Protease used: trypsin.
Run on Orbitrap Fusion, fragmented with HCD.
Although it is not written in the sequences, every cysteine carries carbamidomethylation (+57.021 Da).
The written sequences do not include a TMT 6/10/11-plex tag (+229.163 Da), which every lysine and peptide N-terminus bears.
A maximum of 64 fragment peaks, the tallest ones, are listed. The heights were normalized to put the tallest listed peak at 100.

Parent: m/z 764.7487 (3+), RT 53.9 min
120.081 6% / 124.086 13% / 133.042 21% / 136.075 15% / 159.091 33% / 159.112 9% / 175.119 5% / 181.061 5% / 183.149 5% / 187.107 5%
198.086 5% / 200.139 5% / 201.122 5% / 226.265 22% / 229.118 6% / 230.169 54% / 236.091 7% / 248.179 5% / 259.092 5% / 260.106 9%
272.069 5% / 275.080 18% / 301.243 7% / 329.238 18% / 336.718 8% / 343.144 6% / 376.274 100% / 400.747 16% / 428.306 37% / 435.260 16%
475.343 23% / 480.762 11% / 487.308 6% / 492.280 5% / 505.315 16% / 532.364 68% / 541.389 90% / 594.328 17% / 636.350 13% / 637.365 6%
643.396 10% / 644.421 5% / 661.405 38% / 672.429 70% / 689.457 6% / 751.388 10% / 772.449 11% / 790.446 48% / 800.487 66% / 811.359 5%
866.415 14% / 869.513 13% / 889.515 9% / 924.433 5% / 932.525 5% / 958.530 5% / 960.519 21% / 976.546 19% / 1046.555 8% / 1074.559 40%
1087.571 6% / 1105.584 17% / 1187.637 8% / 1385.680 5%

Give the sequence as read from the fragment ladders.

In neutral form, the 3+ precursor at m/z 764.7487 has a mass of 2291.224 Da.

y ladder, starting at 19.018 for water plus a proton, read from the C-terminus:
y1 376.274: +357.256 = K(+229.16)
y2 475.343: +99.069 = V
y3 532.364: +57.021 = G
y4 661.405: +129.041 = E
y5 790.446: +129.041 = E
y6 889.515: +99.069 = V
y7 976.546: +87.031 = S
y8 1105.584: +129.038 = E
Subtract the last y ion from the whole peptide (MH+): 1186.65 = a stretch that the mass alone does not identify

In the b series, reading runs from the N-terminus and begins at a proton (1.007):
b1 329.238: +328.231 = V with the terminal +229.16
b2 428.306: +99.068 = V
b3 541.389: +113.083 = L/I
b4 672.429: +131.040 = M
b5 800.487: +128.058 = Q
b6 960.519: +160.032 = C(+57.02)
b7 1074.559: +114.040 = N
b8 1187.637: +113.078 = L/I

It matches VVLMQCNIESVEEGVK, which is 2291.227 Da by calculation. These steps cannot tell L from I.

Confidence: 99%
Peak annotations:
- immonium C(cam), 133.042
- internal-SV-CO, 159.112
- internal-SV, 187.107
- internal-VE-CO, 201.122
- internal-VE, 229.118
- whole tag, 230.169
- internal-EE, 259.092
- internal-MQ, 260.106
- internal-CN, 275.080
- a1, 301.243
- b1, 329.238
- y1, 376.274
- b2, 428.306
- y2, 475.343
- y3, 532.364
- b3, 541.389
- y4-H2O, 643.396
- y4, 661.405
- b4, 672.429
- y5, 790.446
- b5, 800.487
- y6, 889.515
- a6, 932.525
- y7-H2O, 958.530
- b6, 960.519
- y7, 976.546
- b7, 1074.559
- y8-H2O, 1087.571
- y8, 1105.584
- b8, 1187.637